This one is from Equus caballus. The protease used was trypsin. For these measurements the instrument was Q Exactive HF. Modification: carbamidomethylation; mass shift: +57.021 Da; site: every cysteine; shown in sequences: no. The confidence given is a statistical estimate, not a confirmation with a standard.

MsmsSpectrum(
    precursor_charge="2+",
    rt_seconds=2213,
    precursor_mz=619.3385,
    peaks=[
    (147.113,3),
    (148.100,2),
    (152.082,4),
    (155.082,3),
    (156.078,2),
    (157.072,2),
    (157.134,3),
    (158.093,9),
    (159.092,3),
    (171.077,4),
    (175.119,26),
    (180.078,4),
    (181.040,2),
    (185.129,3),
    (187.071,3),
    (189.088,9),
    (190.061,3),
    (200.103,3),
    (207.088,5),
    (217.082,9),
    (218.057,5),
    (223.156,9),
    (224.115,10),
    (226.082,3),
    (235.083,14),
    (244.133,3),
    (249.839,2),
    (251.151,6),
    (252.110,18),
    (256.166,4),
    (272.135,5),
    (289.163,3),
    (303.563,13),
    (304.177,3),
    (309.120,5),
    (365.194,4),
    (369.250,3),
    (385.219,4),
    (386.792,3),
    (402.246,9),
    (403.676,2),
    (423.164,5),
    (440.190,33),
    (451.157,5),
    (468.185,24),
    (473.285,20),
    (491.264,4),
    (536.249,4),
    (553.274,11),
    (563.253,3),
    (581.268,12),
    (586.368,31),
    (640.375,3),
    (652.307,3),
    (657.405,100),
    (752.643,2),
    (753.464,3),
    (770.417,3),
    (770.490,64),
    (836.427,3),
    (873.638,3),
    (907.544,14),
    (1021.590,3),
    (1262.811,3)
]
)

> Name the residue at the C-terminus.
R = arginine.

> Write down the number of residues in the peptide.
Number of residues: 11.

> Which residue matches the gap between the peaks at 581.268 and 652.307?
The residue matching the gap of 71.039 is alanine (A), residue mass 71.037.

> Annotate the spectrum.
157.134 is internal-LA-CO | 158.093 is y1-NH3+ | 175.119 is y1+ | 185.129 is internal-LA | 189.088 is a2+ | 217.082 is b2+ | 223.156 is internal-HL-CO | 224.115 is internal-NH-CO | 251.151 is internal-HL | 252.110 is internal-NH | 256.166 is internal-ALA | 272.135 is y2-NH3+ | 289.163 is y2+ | 365.194 is internal-NHL | 369.250 is internal-LALA | 385.219 is y3-NH3+ | 402.246 is y3+ | 440.190 is a4+ | 451.157 is b4-NH3+ | 468.185 is b4+ | 473.285 is y4+ | 553.274 is a5+ | 563.253 is b5-H2O+ | 581.268 is b5+ | 586.368 is y5+ | 640.375 is y6-NH3+ | 652.307 is b6+ | 657.405 is y6+ | 753.464 is y7-NH3+ | 770.490 is y7+ | 836.427 is b8+ | 907.544 is y8+ | 1021.590 is y9+

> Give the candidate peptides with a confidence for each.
{"SENHLALALNR": 0.99}

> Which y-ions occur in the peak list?
y1, y2, y3, y4, y5, y6, y7, y8 and y9.

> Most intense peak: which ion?
What appears at m/z 657.405 is y6+, namely the last 6 residues (ALALNR), charge 1+.

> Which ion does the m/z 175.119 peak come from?
At m/z 175.119 the ion is y1+, which denotes the last residue (R), charge 1+.

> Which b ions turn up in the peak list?
b2, b4, b5, b6 and b8.